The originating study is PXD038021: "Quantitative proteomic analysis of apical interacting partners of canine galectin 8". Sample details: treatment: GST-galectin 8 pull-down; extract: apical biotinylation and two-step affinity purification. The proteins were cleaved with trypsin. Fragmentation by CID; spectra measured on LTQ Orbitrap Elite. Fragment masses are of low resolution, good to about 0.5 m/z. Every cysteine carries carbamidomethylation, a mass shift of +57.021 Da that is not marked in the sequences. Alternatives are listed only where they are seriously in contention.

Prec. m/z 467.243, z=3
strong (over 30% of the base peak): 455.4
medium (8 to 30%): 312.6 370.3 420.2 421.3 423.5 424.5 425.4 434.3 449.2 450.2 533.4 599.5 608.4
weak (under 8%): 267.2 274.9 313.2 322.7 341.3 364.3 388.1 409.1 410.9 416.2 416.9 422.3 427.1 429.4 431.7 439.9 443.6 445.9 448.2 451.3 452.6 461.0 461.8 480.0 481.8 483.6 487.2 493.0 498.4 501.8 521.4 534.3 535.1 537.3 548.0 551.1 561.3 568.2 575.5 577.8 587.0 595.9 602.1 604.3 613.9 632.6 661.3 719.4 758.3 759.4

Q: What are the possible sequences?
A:
* ALQHSGSSVLSADK	secure

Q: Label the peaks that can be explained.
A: b3 at 313.2, y4 at 420.2, y4 isotope at 421.3, y9-18^2 at 423.5, b9^2 at 434.3, y5 at 533.4, b5 at 537.3, y12-18^2 at 599.5, y12^2 at 608.4, y7 at 719.4

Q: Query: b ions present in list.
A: b3, b5 and b9.